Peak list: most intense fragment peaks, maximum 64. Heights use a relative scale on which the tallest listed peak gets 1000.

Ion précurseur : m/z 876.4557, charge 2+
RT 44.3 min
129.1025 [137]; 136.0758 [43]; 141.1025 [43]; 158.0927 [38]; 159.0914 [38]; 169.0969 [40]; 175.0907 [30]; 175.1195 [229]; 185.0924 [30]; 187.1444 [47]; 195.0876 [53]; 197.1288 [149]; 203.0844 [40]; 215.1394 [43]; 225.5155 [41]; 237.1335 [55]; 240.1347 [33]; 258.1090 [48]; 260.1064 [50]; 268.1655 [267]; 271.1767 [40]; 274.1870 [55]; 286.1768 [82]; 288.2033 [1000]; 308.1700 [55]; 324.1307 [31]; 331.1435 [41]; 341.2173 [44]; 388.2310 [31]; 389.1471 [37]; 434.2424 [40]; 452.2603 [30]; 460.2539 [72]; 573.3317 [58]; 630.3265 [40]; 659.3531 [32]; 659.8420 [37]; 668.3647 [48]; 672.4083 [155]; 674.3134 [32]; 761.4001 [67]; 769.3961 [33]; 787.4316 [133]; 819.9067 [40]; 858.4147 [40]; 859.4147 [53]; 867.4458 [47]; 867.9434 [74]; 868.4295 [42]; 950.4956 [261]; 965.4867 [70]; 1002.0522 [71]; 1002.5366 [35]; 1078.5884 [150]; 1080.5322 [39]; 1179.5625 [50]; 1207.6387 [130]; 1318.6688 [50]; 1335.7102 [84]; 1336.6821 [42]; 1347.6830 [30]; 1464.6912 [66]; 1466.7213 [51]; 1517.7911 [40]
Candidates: {"LTAMQEKYDVIGDIR": "99%"}
Modifications: none
Chemical formula: C76H126N20O25S
Calculated mass: 1750.8924 Da
Precursor error: +2.6 ppm
Intensity explained: 75%
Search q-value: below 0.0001
Precursor neutral mass: 1750.897 Da
Labelled peaks: immonium Y = 136.0758 | y(1)-NH3+ = 158.0927 | int AM-CO = 175.0907 | y(1)+ = 175.1195 | a(2)+ = 187.1444 | b(2)-H2O+ = 197.1288 | int AM = 203.0844 | b(2)+ = 215.1394 | int QE = 258.1090 | int MQ = 260.1064 | b(3)-H2O+ = 268.1655 | y(2)-NH3+ = 271.1767 | b(3)+ = 286.1768 | y(2)+ = 288.2033 | int AMQ = 331.1435 | int MQE = 389.1471 | y(4)+ = 460.2539 | y(5)+ = 573.3317 | y(11)-H2O++ = 659.3531 | y(11)-NH3++ = 659.8420 | y(6)+ = 672.4083 | b(6)+ = 674.3134 | y(13)++ = 769.3961 | y(7)+ = 787.4316 | y(14)++ = 819.9067 | p-H2O++ = 867.4458 | p-NH3++ = 867.9434 | y(8)+ = 950.4956 | b(8)+ = 965.4867 | y(9)+ = 1078.5884 | b(10)+ = 1179.5625 | y(10)+ = 1207.6387 | y(11)-NH3+ = 1318.6688 | y(11)+ = 1335.7102 | b(13)+ = 1464.6912 | y(12)+ = 1466.7213

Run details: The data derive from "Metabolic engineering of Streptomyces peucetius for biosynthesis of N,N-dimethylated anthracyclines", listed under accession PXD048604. Organism of origin: Streptomyces peucetius subsp. caesius. Proteins were subjected to digestion with trypsin. Precursors were fragmented using HCD; instrument: Q Exactive HF.